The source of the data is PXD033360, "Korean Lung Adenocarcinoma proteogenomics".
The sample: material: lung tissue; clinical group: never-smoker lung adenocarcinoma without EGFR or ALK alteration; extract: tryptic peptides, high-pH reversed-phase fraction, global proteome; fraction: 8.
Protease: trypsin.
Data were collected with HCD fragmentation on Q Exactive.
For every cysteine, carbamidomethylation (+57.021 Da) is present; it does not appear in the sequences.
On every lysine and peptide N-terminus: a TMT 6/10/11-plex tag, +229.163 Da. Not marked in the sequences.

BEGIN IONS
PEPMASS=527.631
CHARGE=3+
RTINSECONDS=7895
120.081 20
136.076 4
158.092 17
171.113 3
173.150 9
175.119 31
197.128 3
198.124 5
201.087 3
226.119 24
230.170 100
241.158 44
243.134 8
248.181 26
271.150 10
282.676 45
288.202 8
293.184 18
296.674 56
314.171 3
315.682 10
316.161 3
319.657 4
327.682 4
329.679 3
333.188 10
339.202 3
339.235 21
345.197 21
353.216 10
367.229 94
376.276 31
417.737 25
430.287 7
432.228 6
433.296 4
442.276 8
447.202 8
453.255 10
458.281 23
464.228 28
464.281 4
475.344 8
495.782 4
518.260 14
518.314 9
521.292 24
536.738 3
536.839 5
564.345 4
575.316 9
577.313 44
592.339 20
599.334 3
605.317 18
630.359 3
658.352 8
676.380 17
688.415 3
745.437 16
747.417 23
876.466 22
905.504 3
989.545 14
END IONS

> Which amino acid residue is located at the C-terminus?
Arginine (R).

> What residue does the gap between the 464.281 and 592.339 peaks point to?
The difference is 128.058, which corresponds to glutamine (Q), residue mass 128.059.

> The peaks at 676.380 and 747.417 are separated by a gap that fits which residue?
gap=71.037; residue=alanine (A); residue mass=71.037

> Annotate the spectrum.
{"y1 +R": 175.119, "y3 +GT": 333.188, "y4 +M": 464.228, "y5 +L": 577.313, "y6 +V": 676.380, "y7 +A": 747.417, "y8 +E": 876.466, "y9 +L": 989.545, "b1 +H": 367.229, "b2 +P": 464.281, "b3 +Q": 592.339, "b3^2": 296.674, "b4^2 +L": 353.216, "b5^2 +E": 417.737, "b6 +A": 905.504, "b6^2": 453.255, "y1-17": 158.092, "y3-17": 316.161, "y4-17": 447.202, "b3-17": 575.316, "a1": 339.235, "a3": 564.345, "internal AV": 171.113, "internal PQ-28": 198.124, "internal EA": 201.087, "internal PQ": 226.119, "internal LE": 243.134, "internal LEA": 314.171, "internal PQL": 339.202, "cleaved tag": 230.170}

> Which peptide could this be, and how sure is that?
HPQLEAVLMGTR
Match confidence: firm, 99%
Competing matches: none

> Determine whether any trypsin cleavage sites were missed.
None were missed.

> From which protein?
FAD synthase (FLAD1, Q8NFF5), residues 478 to 489.

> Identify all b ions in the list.
b1, b2, b3, b4, b5 and b6.

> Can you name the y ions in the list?
y1, y3, y4, y5, y6, y7, y8 and y9.